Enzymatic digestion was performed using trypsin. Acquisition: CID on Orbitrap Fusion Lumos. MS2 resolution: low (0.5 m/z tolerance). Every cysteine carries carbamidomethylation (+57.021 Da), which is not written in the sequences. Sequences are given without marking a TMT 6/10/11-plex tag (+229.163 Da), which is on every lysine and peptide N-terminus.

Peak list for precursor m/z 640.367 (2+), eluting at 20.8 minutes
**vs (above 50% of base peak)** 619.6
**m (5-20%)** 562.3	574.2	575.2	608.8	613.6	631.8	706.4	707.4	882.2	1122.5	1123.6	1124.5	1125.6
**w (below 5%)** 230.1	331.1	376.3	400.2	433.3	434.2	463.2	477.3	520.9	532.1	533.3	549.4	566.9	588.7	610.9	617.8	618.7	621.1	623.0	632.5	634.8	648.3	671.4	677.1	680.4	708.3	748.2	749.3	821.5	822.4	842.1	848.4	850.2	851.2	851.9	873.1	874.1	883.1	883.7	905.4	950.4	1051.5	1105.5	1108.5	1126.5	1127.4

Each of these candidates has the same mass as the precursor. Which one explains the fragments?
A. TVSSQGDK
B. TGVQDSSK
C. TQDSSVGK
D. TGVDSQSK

Option C, TQDSSVGK. The counts of b and y ions that match are 3 for A, 3 for B, 9 for C and 3 for D.

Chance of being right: 0.99
Interpreted peaks: 376.3 -> y1, 433.3 -> y2, 574.2 -> b3, 619.6 -> y4, 706.4 -> y5